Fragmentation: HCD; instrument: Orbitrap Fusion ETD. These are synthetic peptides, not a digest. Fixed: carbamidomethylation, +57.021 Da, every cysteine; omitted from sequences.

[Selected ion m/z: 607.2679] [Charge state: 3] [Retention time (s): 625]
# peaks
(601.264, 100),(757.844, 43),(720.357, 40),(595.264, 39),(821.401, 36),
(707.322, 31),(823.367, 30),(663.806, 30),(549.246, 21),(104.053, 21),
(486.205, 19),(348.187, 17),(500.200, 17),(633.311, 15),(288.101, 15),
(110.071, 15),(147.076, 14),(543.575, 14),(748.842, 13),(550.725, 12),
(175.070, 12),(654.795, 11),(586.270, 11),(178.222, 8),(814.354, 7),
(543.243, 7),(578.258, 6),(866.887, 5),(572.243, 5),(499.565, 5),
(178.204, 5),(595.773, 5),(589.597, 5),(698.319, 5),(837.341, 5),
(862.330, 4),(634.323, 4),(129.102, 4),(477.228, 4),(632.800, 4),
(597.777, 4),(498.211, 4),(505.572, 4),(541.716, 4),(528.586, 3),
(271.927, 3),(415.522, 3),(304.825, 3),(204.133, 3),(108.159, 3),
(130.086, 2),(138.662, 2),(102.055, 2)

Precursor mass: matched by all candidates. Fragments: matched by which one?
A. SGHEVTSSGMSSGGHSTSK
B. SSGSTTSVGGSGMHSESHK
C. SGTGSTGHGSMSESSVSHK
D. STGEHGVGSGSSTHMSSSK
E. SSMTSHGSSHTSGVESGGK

Candidate E.

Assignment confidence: 0.99
Fragment assignments: precursor-H2O+++ (601.264); y16++ (757.844); y8 (720.357); y13++ (595.264); y9 (821.401); y15++ (707.322); y17++ (823.367); y14++ (663.806); y17+++ (549.246); Imm-M (104.053); y4 (348.187); b10++ (500.200); y7 (633.311); b3-H2O (288.101); Imm-H (110.071); a2 (147.076); y16-H2O++ (748.842); b11++ (550.725); b2 (175.070); y14-H2O++ (654.795); y13-H2O++ (586.270); y17-H2O++ (814.354); y18+++ (578.258); y18++ (866.887); y13++ M+1 (595.773); y15-H2O++ (698.319); b18++ (837.341); b9 (862.330); y7 M+1 (634.323); y1-H2O (129.102); y5 (477.228); y16+++ (505.572); b11-H2O++ (541.716); y2 (204.133); y1-NH3 (130.086); Imm-E (102.055)